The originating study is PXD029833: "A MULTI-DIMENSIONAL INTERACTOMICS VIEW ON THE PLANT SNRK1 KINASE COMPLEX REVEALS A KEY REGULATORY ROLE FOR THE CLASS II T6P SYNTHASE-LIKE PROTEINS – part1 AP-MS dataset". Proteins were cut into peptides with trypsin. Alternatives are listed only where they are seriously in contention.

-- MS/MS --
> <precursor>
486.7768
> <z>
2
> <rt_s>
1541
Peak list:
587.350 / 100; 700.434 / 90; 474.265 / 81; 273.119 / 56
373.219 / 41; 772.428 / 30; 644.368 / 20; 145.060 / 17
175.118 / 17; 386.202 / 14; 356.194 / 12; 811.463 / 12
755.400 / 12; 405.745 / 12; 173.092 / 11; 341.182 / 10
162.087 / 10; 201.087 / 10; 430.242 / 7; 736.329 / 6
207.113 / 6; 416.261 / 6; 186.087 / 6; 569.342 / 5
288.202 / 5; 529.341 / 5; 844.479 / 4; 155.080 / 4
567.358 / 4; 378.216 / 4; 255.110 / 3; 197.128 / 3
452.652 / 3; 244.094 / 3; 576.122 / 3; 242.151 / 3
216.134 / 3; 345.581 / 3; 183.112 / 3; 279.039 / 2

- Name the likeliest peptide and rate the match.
  SGQLLTPTR (99%)

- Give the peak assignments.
  145.060 b_2+; 175.118 y_1+; 186.087 int(GQ); 242.151 int(QL); 255.110 b_3-H2O+; 273.119 b_3+; 356.194 y_3-NH3+; 373.219 y_3+; 386.202 b_4+; 405.745 y_7-H2O++; 474.265 y_4+; 569.342 y_5-H2O+; 587.350 y_5+; 700.434 y_6+; 811.463 y_7-NH3+

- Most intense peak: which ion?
  That peak, m/z 587.350, is y_5+: the last 5 residues (LTPTR), charge 1+.

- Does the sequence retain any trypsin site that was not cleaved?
  No.

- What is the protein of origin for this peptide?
  Sucrose nonfermenting 4-like protein (SNF4, Q944A6), residues 16 to 24 (other genes whose proteins hold it: 2).